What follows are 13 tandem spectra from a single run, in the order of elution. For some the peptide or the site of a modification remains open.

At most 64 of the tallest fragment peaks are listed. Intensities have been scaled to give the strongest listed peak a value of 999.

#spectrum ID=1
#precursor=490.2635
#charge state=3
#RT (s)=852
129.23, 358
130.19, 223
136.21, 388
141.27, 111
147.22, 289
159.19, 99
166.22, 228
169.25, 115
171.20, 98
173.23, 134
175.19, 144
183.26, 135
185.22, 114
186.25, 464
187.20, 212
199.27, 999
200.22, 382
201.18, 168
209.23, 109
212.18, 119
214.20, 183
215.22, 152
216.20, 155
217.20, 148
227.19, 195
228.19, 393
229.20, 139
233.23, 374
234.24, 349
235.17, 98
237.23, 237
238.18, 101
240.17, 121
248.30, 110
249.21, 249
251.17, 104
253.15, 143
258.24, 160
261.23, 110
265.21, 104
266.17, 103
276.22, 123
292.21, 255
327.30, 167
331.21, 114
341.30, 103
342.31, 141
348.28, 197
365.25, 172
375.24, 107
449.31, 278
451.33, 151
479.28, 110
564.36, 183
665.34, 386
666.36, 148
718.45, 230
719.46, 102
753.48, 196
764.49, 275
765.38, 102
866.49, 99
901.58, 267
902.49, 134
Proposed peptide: LLNVQHVTDTNSK (confidence 99%)
Calculated monoisotopic mass: 1467.7682 Da; Cleavages seen: 10 of 12; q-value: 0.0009; Protein's organism: Apis mellifera; Precursor neutral mass: 1467.769 Da; Specificity: one end was not made by the enzyme; Residues the ladder does not order: V4-Q5
Matched peaks: 199.27 [a2] | 665.34 [y6] | 129.23 [y1-H2O] | 234.24 [y2] | 147.22 [y1] | 449.31 [y4] | 764.49 [y7] | 901.58 [y8] | 348.28 [y3] | 227.19 [b2] | 564.36 [y5] | 216.20 [y2-H2O] | 451.33 [y8++] | 666.36 [y6 13C] | 902.49 [y8 13C] | 331.21 [y3-NH3] | 209.23 [b2-H2O] | 341.30 [b3] | 765.38 [y7 13C]

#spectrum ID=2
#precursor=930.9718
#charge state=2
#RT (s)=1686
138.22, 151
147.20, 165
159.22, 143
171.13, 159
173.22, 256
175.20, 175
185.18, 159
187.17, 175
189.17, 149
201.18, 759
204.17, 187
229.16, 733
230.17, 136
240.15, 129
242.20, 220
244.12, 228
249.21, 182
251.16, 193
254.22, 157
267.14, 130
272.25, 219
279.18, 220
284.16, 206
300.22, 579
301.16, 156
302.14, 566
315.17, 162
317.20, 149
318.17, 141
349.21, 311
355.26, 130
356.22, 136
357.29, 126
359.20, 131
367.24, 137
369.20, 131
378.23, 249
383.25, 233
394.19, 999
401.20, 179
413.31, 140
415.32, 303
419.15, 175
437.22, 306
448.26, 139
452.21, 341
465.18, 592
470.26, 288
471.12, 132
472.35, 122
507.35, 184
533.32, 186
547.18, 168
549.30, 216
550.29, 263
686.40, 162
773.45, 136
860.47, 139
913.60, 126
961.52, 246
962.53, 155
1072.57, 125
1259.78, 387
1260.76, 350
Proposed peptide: DIATSLGLQTSSHTVSDK selected as M+1 (confidence 99%)
Calculated monoisotopic mass: 1858.9272 Da; Cleavages seen: 12 of 17; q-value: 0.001; Protein's organism: Apis mellifera; Precursor neutral mass: 1859.929 Da (M+1 peak); Residues the ladder does not order: D1-I2, S5-L6, G7-Q9, S16-D17
Matched peaks: 201.18 [a2] | 229.16 [b2] | 300.22 [b3] | 1259.78 [y12] | 1260.76 [y12 13C] | 349.21 [y3] | 470.26 [b5-H2O] | 961.52 [y9] | 383.25 [b4-H2O] | 272.25 [a3] | 549.30 [y5] | 401.20 [b4] | 147.20 [y1] | 686.40 [y6] | 962.53 [y9 13C] | 448.26 [y4] | 860.47 [y8] | 773.45 [y7] | 1072.57 [y10-NH3]

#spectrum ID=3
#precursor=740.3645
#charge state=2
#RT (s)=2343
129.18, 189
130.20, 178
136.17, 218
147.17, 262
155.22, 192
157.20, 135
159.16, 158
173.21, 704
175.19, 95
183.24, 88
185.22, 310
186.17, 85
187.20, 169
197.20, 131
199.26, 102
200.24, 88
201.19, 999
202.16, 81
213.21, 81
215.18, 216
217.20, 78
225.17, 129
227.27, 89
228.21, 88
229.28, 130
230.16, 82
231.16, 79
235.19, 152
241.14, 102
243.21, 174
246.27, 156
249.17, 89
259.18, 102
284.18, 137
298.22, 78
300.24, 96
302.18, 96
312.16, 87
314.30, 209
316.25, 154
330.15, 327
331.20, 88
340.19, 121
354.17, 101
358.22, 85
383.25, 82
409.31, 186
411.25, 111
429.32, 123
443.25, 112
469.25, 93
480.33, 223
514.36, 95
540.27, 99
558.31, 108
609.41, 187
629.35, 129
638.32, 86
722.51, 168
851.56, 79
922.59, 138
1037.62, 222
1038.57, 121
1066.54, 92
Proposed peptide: AEELDAELEAYVK (confidence 99%)
Calculated monoisotopic mass: 1478.7141 Da; Cleavages seen: 11 of 12; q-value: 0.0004; Protein's organism: Apis mellifera; Precursor neutral mass: 1478.714 Da; Specificity: one end was not made by the enzyme; Residues the ladder does not order: A1-E2
Matched peaks: 201.19 [b2] | 173.21 [a2] | 330.15 [b3] | 147.17 [y1] | 480.33 [y4] | 1037.62 [y9] | 136.17 [Imm-Y] | 129.18 [y1-H2O] | 609.41 [y5] | 409.31 [y3] | 722.51 [y6] | 246.27 [y2] | 922.59 [y8] | 229.28 [y2-NH3] | 629.35 [b6] | 1038.57 [y9 13C] | 443.25 [b4] | 558.31 [b5] | 540.27 [b5-H2O] | 302.18 [a3] | 183.24 [b2-H2O] | 312.16 [b3-H2O] | 851.56 [y7]

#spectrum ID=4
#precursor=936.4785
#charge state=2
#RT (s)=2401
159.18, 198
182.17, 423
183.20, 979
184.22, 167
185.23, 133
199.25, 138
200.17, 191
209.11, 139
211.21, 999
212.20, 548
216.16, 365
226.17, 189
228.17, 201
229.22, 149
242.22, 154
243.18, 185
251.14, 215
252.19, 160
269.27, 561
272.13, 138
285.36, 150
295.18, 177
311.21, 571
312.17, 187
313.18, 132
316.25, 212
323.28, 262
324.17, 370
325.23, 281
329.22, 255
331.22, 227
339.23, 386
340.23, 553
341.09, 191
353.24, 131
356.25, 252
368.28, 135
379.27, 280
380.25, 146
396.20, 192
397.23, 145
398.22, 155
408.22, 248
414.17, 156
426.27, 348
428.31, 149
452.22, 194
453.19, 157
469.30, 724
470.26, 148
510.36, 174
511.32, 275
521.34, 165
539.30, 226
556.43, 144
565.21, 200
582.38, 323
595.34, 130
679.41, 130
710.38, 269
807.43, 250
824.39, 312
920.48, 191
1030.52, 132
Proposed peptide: ISQPIPNQELQNLGASY (confidence 99%)
Calculated monoisotopic mass: 1870.9425 Da; Cleavages seen: 8 of 16; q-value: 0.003; Protein's organism: Apis mellifera; Precursor neutral mass: 1870.942 Da; Specificity: one end was not made by the enzyme; Residues the ladder does not order: I1-Q3, P6-N12
Matched peaks: 183.20 [b2-H2O] | 311.21 [b3-H2O] | 269.27 [y2] | 340.23 [y3] | 182.17 [y1] | 426.27 [b4] | 511.32 [a5] | 329.22 [b3] | 408.22 [b4-H2O] | 539.30 [b5] | 251.14 [y2-H2O] | 510.36 [y5] | 521.34 [b5-H2O] | 398.22 [a4] | 397.23 [y4]

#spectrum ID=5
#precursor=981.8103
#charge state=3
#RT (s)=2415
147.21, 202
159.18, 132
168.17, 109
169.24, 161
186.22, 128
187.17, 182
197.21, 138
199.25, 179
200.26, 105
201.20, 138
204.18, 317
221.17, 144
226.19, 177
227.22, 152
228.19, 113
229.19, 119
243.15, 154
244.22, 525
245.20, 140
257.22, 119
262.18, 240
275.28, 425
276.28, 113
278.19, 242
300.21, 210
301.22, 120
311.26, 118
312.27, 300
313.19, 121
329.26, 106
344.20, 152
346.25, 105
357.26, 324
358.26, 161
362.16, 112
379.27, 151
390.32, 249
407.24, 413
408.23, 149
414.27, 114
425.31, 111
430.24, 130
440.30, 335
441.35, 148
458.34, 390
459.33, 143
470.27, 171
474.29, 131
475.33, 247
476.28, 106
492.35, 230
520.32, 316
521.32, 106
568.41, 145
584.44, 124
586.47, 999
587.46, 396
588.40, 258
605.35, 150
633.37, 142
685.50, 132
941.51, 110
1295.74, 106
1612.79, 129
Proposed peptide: YGGELILGGSDPNHYEGSFTYVPVDKK selected as M+1 (confidence 45%); alternatively YGGELILGGSDPN[+0.9840]HYEGSFTYVPVDKK (confidence 40%)
The 1 Da shift has two readings: isotope or deamidation.
Protein's organism: Apis mellifera; Precursor neutral mass: 2942.409 Da (M+1 peak)
Matched peaks (best match): 586.47 [y5] | 275.28 [y2] | 407.24 [b4] | 587.46 [y5 13C] | 204.18 [b4++ or b2-NH3] | 520.32 [b5] | 390.32 [y3] | 475.33 [y8++] | 278.19 [b3] | 492.35 [a5] | 147.21 [y1] | 379.27 [a4] | 408.23 [b4 13C] | 568.41 [y5-H2O] | 221.17 [b2] | 633.37 [b6] | 685.50 [y6] | 257.22 [y2-H2O] | 521.32 [b5 13C]

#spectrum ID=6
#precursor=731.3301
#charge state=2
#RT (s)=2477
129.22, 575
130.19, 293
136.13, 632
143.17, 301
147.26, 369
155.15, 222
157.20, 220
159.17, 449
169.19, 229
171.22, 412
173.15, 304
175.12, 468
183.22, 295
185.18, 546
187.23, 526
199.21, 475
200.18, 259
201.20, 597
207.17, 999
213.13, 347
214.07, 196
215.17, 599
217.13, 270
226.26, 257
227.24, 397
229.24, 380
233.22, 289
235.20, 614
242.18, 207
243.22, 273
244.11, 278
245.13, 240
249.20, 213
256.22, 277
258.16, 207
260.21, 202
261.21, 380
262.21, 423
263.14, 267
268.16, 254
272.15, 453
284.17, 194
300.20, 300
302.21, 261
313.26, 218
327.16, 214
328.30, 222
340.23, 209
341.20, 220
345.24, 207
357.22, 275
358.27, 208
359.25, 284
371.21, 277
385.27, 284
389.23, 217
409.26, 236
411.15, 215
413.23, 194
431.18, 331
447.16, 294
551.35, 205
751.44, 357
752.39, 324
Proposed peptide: SFTPSDFEAAFDK (confidence 80%)
Precursor neutral mass: 1460.646 Da
Matched peaks: 207.17 [a2] | 235.20 [b2] | 129.22 [y1-H2O] | 262.21 [y2] | 147.26 [y1] | 217.13 [b2-H2O] | 409.26 [y3] | 551.35 [y5]

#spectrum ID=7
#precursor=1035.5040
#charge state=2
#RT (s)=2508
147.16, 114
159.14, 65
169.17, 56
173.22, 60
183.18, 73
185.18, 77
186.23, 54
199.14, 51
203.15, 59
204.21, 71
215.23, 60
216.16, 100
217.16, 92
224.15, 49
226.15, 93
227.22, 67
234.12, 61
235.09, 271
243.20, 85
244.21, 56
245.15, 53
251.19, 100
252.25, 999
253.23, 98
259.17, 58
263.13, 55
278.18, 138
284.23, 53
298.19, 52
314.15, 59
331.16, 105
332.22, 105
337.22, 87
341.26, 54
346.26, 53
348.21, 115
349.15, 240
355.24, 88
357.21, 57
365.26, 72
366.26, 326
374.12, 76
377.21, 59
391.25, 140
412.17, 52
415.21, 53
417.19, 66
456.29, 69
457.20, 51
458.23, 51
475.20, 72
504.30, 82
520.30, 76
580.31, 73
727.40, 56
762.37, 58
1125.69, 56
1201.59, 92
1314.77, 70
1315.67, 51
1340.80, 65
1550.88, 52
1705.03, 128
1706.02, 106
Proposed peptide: NHNPGPLSQFTDEEILMK (confidence 99%)
Calculated monoisotopic mass: 2068.9888 Da; Cleavages seen: 11 of 17; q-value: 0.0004; Protein's organism: Apis mellifera; Precursor neutral mass: 2068.993 Da; Specificity: one end was not made by the enzyme; Residues the ladder does not order: N1-H2, P4-G5, S8-Q9, F10-D12
Matched peaks: 252.25 [b2] | 366.26 [b3] | 235.09 [b2-NH3] | 349.15 [b3-NH3] | 391.25 [y3] | 278.18 [y2] | 1705.03 [y15] | 348.21 [b3-H2O] | 147.16 [y1] | 1706.02 [y15 13C] | 504.30 [y4] | 520.30 [b5] | 1340.80 [y11] | 234.12 [b2-H2O] | 762.37 [y6] | 1125.69 [y9] | 727.40 [y12++] | 1550.88 [y13] | 224.15 [a2]

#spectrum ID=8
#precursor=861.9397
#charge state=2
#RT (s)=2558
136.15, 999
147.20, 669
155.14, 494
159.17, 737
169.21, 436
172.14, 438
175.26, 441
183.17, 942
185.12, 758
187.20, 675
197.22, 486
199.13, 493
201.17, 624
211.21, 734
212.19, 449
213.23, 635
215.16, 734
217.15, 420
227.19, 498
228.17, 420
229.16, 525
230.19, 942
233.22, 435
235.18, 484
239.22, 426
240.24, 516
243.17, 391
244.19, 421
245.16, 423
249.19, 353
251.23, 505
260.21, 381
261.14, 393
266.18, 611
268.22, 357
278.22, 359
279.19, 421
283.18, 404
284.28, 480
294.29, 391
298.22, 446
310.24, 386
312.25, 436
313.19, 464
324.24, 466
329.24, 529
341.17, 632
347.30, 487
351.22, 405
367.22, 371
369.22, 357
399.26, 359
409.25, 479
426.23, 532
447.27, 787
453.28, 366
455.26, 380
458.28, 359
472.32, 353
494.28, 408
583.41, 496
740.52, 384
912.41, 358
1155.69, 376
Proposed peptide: unidentified
Precursor neutral mass: 1721.865 Da

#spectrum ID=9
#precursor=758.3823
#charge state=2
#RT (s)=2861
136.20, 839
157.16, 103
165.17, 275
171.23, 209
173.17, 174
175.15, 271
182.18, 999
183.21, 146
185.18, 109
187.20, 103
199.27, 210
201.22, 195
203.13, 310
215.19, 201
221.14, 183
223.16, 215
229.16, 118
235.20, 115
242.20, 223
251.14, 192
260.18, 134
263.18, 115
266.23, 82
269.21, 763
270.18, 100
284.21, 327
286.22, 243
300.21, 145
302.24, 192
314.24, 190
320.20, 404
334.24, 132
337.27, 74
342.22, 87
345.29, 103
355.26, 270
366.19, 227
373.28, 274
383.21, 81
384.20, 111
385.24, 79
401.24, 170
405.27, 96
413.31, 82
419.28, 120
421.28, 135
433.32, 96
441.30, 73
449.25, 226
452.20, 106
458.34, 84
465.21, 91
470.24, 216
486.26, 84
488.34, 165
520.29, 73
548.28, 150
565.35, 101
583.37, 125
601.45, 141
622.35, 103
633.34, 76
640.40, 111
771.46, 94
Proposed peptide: ISTAIDLGYVVDSY (confidence 99%)
Calculated monoisotopic mass: 1514.7504 Da; Cleavages seen: 9 of 13; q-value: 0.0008; Protein's organism: Apis mellifera; Precursor neutral mass: 1514.750 Da; Specificity: one end was not made by the enzyme; Residues the ladder does not order: I1-S2, L7-G8, Y9-V11
Matched peaks: 182.18 [y1] | 136.20 [Imm-Y] | 269.21 [y2] | 284.21 [b3-H2O] | 373.28 [b4] | 355.26 [b4-H2O] | 366.19 [y3-H2O] | 201.22 [b2] | 251.14 [y2-H2O] | 302.24 [b3] | 173.17 [a2] | 601.45 [b6] | 583.37 [b6-H2O] | 384.20 [y3] | 345.29 [a4] | 771.46 [b8] | 458.34 [a5] | 486.26 [b5]

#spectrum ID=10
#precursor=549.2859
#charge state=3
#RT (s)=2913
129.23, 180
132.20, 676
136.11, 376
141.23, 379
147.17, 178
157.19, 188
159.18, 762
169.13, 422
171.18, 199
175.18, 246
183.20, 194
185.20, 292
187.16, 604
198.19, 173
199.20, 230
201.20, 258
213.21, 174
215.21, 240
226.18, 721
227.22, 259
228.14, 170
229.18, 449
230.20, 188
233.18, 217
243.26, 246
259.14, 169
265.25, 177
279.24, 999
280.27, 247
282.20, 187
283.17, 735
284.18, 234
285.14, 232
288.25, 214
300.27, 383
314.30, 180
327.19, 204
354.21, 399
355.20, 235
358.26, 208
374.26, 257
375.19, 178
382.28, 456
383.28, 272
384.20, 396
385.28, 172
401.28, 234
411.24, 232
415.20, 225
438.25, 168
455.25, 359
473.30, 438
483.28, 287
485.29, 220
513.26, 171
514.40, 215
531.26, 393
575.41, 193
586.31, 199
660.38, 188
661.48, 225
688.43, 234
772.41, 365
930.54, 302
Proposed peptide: DAIDSGNVITPQGVFL (confidence 90%)
Calculated monoisotopic mass: 1644.8359 Da; Cleavages seen: 7 of 15; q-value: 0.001; Protein's organism: Apis mellifera; Precursor neutral mass: 1644.836 Da; Specificity: one end was not made by the enzyme; Residues the ladder does not order: D1-A2, S5-V8, I9-T10, P11-V14
Matched peaks: 279.24 [y2] | 159.18 [a2] | 132.20 [y1] | 187.16 [b2] | 169.13 [b2-H2O] | 300.27 [b3] | 772.41 [b8] | 415.20 [b4] | 660.38 [y6] | 282.20 [b3-H2O]

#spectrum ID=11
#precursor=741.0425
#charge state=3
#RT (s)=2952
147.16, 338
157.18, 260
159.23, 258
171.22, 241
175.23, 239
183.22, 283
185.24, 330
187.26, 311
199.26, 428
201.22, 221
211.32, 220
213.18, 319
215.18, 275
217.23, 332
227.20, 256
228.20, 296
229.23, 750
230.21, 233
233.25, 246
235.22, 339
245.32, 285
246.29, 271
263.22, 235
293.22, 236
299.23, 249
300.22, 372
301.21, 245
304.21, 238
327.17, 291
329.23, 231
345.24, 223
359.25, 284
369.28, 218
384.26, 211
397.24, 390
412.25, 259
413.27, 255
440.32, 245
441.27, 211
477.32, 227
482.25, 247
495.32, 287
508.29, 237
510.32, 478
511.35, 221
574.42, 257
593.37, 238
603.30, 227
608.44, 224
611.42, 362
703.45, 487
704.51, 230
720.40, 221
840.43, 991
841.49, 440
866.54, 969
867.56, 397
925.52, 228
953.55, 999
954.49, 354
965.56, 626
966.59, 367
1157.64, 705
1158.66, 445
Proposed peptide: N[+0.9840]GSHITGGDLFGVVYENTLVK (confidence 95%)
Calculated monoisotopic mass: 2220.1063 Da; Cleavages seen: 13 of 20; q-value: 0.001; Protein's organism: Apis mellifera; Precursor neutral mass: 2220.106 Da; Residues the ladder does not order: N1-H4, G7-D9, F11-G12, N17-T18
Matched peaks: 953.55 [b10] | 840.43 [b9] | 866.54 [y7] | 1157.64 [b12] | 965.56 [y8] | 703.45 [y6] | 510.32 [b5] | 1158.66 [b12 13C] | 841.49 [b9 13C] | 199.26 [b4++] | 867.56 [y7 13C] | 397.24 [b4] | 966.59 [y8 13C] | 611.42 [b6] | 954.49 [b10 13C] | 147.16 [y1] | 228.20 [y2-H2O] | 359.25 [y3] | 246.29 [y2] | 574.42 [y5] | 593.37 [b6-H2O] | 704.51 [y6 13C] | 477.32 [b10++] | 511.35 [b5 13C]

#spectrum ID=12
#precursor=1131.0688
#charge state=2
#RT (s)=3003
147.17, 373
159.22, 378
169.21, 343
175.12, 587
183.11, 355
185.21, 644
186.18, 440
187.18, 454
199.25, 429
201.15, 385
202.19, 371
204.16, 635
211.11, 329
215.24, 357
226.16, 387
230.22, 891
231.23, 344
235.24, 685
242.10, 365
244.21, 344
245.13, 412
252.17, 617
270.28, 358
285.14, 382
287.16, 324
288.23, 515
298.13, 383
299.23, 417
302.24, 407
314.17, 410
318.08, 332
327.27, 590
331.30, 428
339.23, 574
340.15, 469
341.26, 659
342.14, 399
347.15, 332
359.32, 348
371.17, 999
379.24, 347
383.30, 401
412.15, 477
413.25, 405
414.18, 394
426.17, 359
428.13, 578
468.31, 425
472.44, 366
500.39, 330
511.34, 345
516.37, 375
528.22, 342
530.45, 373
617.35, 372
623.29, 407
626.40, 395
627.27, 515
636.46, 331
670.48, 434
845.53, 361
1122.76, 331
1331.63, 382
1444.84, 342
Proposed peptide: MGLVASEELASDVTGAEALLER (confidence 70%)
Precursor neutral mass: 2260.123 Da
Matched peaks: 175.12 [y1] | 302.24 [b3] | 383.30 [b4-H2O] | 1331.63 [y13] | 530.45 [y4] | 472.44 [b5] | 1444.84 [y14]

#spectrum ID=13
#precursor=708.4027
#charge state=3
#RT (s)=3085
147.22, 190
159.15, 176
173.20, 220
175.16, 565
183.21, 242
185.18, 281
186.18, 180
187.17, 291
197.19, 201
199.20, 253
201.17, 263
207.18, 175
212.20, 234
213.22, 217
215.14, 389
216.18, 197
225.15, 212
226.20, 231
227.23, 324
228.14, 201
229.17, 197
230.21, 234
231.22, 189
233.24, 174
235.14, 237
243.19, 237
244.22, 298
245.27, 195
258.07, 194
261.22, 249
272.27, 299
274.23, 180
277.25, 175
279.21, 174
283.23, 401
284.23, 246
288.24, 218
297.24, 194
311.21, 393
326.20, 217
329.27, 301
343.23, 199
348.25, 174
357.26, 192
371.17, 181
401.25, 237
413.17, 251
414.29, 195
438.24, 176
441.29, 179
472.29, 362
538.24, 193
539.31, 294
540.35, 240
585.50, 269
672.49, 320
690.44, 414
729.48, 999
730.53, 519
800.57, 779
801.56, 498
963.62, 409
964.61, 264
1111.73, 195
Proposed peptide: ELTNVQTLLFYAGSLALIR selected as M+1 (confidence 99%)
Calculated monoisotopic mass: 2121.1834 Da; Cleavages seen: 10 of 18; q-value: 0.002; Protein's organism: Apis mellifera; Precursor neutral mass: 2122.186 Da (M+1 peak); Residues the ladder does not order: E1-L2, T3-F10
Matched peaks: 729.48 [y7] | 800.57 [y8] | 175.16 [y1] | 730.53 [y7 13C] | 801.56 [y8 13C] | 963.62 [y9] | 215.14 [a2] | 472.29 [y4] | 672.49 [y6] | 539.31 [b5-H2O] | 585.50 [y5] | 964.61 [y9 13C] | 201.17 [y3++] | 401.25 [y3] | 243.19 [b2] | 288.24 [y2] | 326.20 [b3-H2O] | 225.15 [b2-H2O]

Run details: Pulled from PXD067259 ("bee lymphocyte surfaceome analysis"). Sample source (organism): Apis mellifera. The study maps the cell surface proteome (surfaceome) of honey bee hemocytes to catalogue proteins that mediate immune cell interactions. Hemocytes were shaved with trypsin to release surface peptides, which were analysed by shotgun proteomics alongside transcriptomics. Sample details: material: hemocytes; extract: cell-surface tryptic shaving peptides. The digestion used trypsin. Which instrument and fragmentation? Orbitrap Exploris 240 and HCD. MS2 resolution: low (0.5 m/z tolerance).